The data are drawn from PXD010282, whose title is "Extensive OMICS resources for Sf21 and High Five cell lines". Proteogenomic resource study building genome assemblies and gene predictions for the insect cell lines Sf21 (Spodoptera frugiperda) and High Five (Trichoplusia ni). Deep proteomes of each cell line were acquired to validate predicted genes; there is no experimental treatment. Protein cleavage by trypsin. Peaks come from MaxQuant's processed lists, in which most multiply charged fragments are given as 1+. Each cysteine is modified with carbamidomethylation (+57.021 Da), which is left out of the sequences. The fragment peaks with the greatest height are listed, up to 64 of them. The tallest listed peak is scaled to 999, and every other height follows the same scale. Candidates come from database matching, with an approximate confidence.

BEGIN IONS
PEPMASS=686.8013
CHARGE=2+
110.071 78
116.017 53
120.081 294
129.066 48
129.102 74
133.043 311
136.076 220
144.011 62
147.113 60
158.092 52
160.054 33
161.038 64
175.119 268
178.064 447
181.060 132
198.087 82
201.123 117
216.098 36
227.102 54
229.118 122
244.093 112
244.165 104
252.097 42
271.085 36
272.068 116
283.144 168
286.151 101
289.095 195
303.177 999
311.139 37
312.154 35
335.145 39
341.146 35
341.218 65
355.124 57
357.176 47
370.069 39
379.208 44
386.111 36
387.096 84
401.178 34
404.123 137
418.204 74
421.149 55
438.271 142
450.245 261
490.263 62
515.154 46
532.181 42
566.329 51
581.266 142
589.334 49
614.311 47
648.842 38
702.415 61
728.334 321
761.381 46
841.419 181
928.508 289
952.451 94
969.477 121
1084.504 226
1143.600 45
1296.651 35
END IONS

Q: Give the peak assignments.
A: 175.119 y(1) +R; 303.177 y(2) +Q; 418.204 y(3) +D; 581.266 y(4) +Y; 728.334 y(5) +F; 841.419 y(6) +L; 969.477 y(7) +Q; 1084.504 y(8) +D; 289.095 b(2) +CQ; 404.123 b(3) +D; 532.181 b(4) +Q; 158.092 y(1)-NH3; 286.151 y(2)-NH3; 401.178 y(3)-NH3; 952.451 y(7)-NH3; 271.085 b(2)-H2O; 272.068 b(2)-NH3; 386.111 b(3)-H2O; 387.096 b(3)-NH3; 515.154 b(4)-NH3; 133.043 a(1); 216.098 int(QD-CO); 244.093 int(QD); 283.144 int(FY-CO); 311.139 int(FY); 357.176 int(DQL); 120.081 immonium F; 136.076 immonium Y

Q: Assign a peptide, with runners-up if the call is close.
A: {"CQDQLFYDQR": "confident"}

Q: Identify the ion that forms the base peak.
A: Ion y(2) is the peak at m/z 303.177: the last 2 residues (QR), charge 1+.

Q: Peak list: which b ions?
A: b2, b3 and b4.

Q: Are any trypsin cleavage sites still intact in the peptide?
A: There are none.

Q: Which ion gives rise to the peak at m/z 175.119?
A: The ion at m/z 175.119 is y(1), corresponding to the last residue (R), charge 1+.